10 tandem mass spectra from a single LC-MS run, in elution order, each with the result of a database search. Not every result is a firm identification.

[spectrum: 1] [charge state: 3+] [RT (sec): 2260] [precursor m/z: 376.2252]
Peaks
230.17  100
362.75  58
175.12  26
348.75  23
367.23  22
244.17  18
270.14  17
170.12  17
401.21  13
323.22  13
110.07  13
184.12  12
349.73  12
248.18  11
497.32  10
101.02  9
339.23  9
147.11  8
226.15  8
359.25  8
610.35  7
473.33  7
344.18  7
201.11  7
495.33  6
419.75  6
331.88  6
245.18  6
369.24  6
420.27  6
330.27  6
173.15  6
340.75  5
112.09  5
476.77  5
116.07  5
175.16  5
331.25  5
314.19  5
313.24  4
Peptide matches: unknown

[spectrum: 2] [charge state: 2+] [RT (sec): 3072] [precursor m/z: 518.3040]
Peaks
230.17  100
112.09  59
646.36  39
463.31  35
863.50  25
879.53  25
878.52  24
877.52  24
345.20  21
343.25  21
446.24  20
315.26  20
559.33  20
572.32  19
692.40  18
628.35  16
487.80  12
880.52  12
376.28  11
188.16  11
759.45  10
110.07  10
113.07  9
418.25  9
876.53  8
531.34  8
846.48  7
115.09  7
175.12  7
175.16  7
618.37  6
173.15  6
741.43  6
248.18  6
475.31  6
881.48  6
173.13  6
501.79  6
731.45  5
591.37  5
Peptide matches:
1) [+229.1629]-LSSTLER selected as M+1	45%
2) [+229.1629]-ISSETIR selected as M+1	15%
3) another sequence or form	40%
The evidence is split between these peptides.
Assignments (top candidate):
175.12,y1
343.25,b1
618.37,b4
731.45,b5
315.26,a1
112.09,immonium R-NH3
230.17,cleaved tag

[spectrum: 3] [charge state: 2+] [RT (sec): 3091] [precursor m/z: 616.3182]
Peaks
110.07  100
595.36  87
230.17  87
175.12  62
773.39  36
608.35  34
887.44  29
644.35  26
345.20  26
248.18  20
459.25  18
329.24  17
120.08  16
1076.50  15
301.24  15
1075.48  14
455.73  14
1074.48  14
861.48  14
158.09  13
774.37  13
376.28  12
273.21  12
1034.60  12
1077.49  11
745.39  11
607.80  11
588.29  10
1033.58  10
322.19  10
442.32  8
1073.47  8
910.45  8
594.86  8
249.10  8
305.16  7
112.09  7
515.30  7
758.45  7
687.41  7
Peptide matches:
1) [+229.1629]-DLGEEHFR	99%
Protein match: Albumin (ALB, P49064)
Assignments:
175.12,y1
322.19,y2
459.25,y3
588.29,y4
887.44,y7
345.20,b1
644.35,b4
773.39,b5
910.45,b6
455.73,b6++
158.09,y1-NH3
305.16,y2-NH3
745.39,a5
110.07,immonium H
112.09,immonium R-NH3
120.08,immonium F
230.17,cleaved tag

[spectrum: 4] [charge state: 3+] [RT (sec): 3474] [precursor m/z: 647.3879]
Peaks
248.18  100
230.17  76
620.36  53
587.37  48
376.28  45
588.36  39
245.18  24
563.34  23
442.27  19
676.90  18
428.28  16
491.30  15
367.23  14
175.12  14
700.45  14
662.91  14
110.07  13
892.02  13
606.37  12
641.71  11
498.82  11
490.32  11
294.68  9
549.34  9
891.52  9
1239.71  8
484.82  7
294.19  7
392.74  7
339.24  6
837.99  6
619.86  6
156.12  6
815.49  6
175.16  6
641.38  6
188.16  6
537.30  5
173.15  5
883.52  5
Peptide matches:
1) [+229.1629]-TVLR[+0.9840]DEIIAWHK[+229.1629]	30%
2) another sequence or form	70%
Assignments:
376.28,y1
442.27,y5++
498.82,y6++
563.34,y7++
700.45,b4
815.49,b5
641.38,p-H2O+++
641.71,p-NH3+++
110.07,immonium H
230.17,cleaved tag

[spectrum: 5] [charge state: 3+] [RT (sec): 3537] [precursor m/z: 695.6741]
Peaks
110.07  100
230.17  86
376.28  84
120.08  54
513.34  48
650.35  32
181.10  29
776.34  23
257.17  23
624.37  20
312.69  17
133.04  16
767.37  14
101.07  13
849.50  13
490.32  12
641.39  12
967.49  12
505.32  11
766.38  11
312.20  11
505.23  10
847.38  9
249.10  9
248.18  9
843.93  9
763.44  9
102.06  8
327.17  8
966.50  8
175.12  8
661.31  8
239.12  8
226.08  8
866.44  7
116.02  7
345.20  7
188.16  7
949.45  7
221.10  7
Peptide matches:
1) [+229.1629]-DC[+57.0215]VGDATENQIC[+57.0215]NK[+229.1629] selected as M+3	90%
2) [+229.1629]-DC[+57.0215]VGDATEN[+0.9840]QIC[+57.0215]NK[+229.1629] selected as M+2	5%
Either deamidation, or the instrument picked a heavier isotope.
Protein match: Thrombospondin 1 (THBS1, A0ABI7YQD1)
Assignments (top candidate):
376.28,y1
490.32,y2
650.35,y3
763.44,y4
345.20,b1
505.23,b2
661.31,b4
776.34,b5
847.38,b6
101.07,immonium Q
102.06,immonium E
133.04,immonium C(cam)
230.17,cleaved tag

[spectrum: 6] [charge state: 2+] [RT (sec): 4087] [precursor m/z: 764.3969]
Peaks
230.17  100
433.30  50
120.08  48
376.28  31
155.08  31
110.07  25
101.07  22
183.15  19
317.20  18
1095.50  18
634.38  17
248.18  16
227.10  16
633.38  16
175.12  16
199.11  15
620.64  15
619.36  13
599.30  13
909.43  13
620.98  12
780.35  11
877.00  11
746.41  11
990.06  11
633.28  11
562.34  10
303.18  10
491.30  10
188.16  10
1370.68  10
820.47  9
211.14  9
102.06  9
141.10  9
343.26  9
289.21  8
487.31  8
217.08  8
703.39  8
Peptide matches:
1) [+229.1629]-SLGFC[+57.0215]DAN[+0.9840]GK[+229.1629]	99%
Protein match: Complement C1q subcomponent subunit A (C1QA, A0ABI8A7P4)
Assignments:
376.28,y1
433.30,y2
619.36,y4
317.20,b1
487.31,b3
634.38,b4
909.43,b6
1095.50,b8
289.21,a1
120.08,immonium F
230.17,cleaved tag

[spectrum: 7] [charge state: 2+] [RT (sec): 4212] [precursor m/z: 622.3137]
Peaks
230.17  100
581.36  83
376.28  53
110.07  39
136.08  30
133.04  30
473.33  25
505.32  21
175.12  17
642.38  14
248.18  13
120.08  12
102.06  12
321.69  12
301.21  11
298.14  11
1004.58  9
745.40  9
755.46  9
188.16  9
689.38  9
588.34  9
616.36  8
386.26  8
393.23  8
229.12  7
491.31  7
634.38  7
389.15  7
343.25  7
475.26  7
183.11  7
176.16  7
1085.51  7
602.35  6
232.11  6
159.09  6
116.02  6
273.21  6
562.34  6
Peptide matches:
1) [+229.1629]-LSWEYC[+57.0215]R selected as M+1	45%
2) another sequence or form	55%
Assignments:
175.12,y1
343.25,b1
616.36,b3
745.40,b4
102.06,immonium E
133.04,immonium C(cam)
136.08,immonium Y
159.09,immonium W
230.17,cleaved tag

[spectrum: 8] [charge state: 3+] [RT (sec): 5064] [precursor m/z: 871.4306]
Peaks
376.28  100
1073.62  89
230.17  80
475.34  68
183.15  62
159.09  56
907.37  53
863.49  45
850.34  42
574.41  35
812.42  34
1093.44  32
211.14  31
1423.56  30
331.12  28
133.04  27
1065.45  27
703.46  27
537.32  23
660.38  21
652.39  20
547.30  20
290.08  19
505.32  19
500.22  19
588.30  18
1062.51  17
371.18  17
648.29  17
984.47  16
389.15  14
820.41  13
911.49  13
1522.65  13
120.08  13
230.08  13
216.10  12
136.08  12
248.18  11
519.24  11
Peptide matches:
1) [+229.1629]-EC[+57.0215]ESDGWTNDIPIC[+57.0215]EVVK[+229.1629] selected as M+3	99%
Protein match: Sushi domain-containing protein (CFH, A0ABI7ZF47)
Assignments:
376.28,y1
475.34,y2
574.41,y3
703.46,y4
863.49,y5
1073.62,y7
537.32,y7++
519.24,b2
648.29,b3
850.34,b5
907.37,b6
1093.44,b7
1423.56,b10
1065.45,a7
183.15,int IP-CO
211.14,int IP
216.10,int TN
230.08,int ND
290.08,int C[+57.0215]E
331.12,int TND
371.18,int PIC[+57.0215]
389.15,int C[+57.0215]EV
500.22,int PIC[+57.0215]E
133.04,immonium C(cam)
159.09,immonium W
230.17,cleaved tag

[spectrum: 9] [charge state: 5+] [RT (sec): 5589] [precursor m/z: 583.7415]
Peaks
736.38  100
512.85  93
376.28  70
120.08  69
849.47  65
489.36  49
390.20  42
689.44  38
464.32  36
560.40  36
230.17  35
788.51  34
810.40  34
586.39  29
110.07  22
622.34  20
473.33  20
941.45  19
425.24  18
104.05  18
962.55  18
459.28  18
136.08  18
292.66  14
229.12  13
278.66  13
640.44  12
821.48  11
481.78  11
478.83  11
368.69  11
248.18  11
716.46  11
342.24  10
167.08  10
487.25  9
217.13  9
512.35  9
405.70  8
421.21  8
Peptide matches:
1) [+229.1629]-C[+57.0215]PPPEMLGGP[+15.9949]SIFIFPPK[+229.1629]PK[+229.1629] selected as M+2	55%
2) [+229.1629]-C[+57.0215]PPPEM[+15.9949]LGGPSIFIFPPK[+229.1629]PK[+229.1629] selected as M+2	35%
Same sequence; the site is what is uncertain.
Assignments (top candidate):
376.28,y1
473.33,y2
464.32,y4++
512.85,y5++
342.24,y5+++
586.39,y6++
716.46,y8++
390.20,b1
487.25,b2
810.40,b5
941.45,b6
421.21,int PPPE
104.05,immonium M
120.08,immonium F
230.17,cleaved tag

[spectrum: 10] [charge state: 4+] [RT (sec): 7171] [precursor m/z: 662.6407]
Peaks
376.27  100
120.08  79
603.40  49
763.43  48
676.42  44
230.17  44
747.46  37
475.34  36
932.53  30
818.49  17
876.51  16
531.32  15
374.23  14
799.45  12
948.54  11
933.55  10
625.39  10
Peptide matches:
1) [+229.1629]-VFSLAANLIAINSQVLC[+57.0215]GAVK[+229.1629] selected as M+1	70%
2) [+229.1629]-VFSLAANLIAIN[+0.9840]SQVLC[+57.0215]GAVK[+229.1629]	15%
3) another sequence or form	15%
Either deamidation, or the instrument picked a heavier isotope.
Protein match: Complement C3 (C3, A0ABI8ASK7)
Assignments (top candidate):
376.27,y1
475.34,y2
603.40,y4
763.43,y5
876.51,y6
676.42,b4
747.46,b5
818.49,b6
120.08,immonium F
230.17,cleaved tag

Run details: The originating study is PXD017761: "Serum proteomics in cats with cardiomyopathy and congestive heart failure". The sample originates from Felis catus. Peptides were produced with trypsin as the protease. The experiment used Q Exactive as its mass spectrometer.